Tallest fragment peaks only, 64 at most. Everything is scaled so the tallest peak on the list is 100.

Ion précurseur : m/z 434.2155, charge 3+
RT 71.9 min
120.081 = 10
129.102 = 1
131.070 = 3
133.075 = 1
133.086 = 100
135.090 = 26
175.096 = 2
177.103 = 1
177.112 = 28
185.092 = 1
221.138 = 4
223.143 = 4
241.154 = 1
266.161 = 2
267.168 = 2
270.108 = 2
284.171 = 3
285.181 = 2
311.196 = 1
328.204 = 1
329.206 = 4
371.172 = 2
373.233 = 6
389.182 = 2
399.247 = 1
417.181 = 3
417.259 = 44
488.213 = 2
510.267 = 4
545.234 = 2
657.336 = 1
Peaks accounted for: 120.081 is immonium F; 129.102 is y1-H2O; 185.092 is a2; 266.161 is y2-H2O; 270.108 is b3; 284.171 is y2; 488.213 is b5; 510.267 is y4; 545.234 is b6; 657.336 is y5
Peptide: [Delta:H(2)C(2)]-ADGFAGVFPEHK
Certainty: low
Other candidates: -

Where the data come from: In terms of species, the sample is from Marchantia polymorpha. For digestion, trypsin was used. Instrument used: Orbitrap Exploris 480. Fragmentation used: HCD.